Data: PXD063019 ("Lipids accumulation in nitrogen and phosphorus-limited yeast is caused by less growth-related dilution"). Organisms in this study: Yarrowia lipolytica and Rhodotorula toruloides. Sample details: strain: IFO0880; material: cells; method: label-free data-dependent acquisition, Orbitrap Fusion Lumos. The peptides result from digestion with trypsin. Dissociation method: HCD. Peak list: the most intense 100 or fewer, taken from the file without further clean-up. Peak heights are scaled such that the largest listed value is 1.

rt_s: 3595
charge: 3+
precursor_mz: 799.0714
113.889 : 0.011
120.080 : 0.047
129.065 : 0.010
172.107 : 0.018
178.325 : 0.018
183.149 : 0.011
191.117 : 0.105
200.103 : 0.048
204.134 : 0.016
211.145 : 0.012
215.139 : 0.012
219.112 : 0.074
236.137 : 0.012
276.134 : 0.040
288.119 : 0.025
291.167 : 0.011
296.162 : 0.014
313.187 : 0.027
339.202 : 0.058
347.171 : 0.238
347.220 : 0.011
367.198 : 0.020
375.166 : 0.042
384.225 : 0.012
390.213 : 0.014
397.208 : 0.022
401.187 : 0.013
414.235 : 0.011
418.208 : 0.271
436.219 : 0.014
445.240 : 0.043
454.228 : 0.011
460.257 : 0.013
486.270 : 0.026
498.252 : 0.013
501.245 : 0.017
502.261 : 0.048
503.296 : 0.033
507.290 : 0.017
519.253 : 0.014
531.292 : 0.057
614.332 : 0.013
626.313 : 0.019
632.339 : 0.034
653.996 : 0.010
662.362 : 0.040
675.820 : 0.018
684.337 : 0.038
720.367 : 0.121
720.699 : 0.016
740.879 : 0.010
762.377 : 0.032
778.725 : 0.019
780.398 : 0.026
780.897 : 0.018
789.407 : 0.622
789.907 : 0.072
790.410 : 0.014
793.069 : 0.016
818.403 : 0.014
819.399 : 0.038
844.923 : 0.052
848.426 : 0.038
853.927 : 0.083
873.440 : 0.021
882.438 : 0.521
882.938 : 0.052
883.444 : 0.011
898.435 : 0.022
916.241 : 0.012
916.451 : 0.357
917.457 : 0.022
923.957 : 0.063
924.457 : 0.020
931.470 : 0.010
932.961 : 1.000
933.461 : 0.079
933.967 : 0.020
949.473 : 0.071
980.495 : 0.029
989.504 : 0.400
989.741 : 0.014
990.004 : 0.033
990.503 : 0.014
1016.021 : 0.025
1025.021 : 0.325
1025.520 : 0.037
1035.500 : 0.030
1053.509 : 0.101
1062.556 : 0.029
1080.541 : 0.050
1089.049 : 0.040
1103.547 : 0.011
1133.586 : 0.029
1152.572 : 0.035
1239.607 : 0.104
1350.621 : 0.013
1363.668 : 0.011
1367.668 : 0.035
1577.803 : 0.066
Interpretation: AFQAITGEPLQSVHPGPYGPGSGK (99%)
Modifications: none | Molecular formula: C108H163N29O33 | Theoretical neutral mass: 2394.1968 Da | Precursor mass error: -1.9 ppm | Share of listed intensity explained: 90% | Bond coverage: 19 of 23 | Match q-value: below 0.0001 | Termini: one end was not made by the enzyme | Residues whose order the peaks leave open: A1-F2, P17-Y18, P20-G21, G23-K24
Labelled peaks: 932.961 (y19²⁺), 789.407 (y16²⁺), 882.438 (y18²⁺), 989.504 (y20²⁺), 916.451 (y10), 1025.021 (y21²⁺), 418.208 (b4), 347.171 (b3), 191.117 (a2), 1239.607 (y13), 1053.509 (y11), 853.927 (y17²⁺), 933.461 (y19²⁺ 13C), 219.112 (b2), 789.907 (y16²⁺ 13C), 1577.803 (y16), 923.957 (y19-H2O²⁺), 339.202 (internal PLQ), 531.292 (b5), 882.938 (y18²⁺ 13C), 844.923 (y17-H2O²⁺), 1080.541 (y22-NH3²⁺), 200.103 (internal QA), 502.261 (y6), 120.080 (Imm-F), 445.240 (y5), 375.166 (internal GPYG), 276.134 (internal FQ), 662.362 (internal PLQSVH), 1089.049 (y22²⁺), 819.399 (y9), 684.337 (y14²⁺), 1025.520 (y21²⁺ 13C), 1367.668 (y14), 1152.572 (y12), 632.339 (b6), 503.296 (a5), 990.004 (y20²⁺ 13C), 762.377 (y8), 1035.500 (y11-H2O), 980.495 (y20-H2O²⁺), 313.187 (internal QAI), 780.398 (b15-NH3²⁺), 288.119 (internal TGE), 397.208 (internal GEPL), 917.457 (y10 13C), 898.435 (b9-NH3), 873.440 (y18-H2O²⁺), 933.967 (y19²⁺ 13C2), 924.457 (y19-H2O²⁺ 13C), 675.820 (y14-NH3²⁺), 172.107 (internal QA-CO), 780.897 (b15-NH3²⁺ 13C), 793.069 (precursor-H2O³⁺), 204.134 (y2), 790.410 (a8), 818.403 (b8), 390.213 (a4), 990.503 (y20²⁺ 13C2), 460.257 (internal FQAI), 614.332 (b6-H2O), 215.139 (internal IT), 211.145 (internal PL), 883.444 (y18²⁺ 13C2), 291.167 (y3), 183.149 (internal PL-CO), 414.235 (internal QAIT), 740.879 (y15²⁺)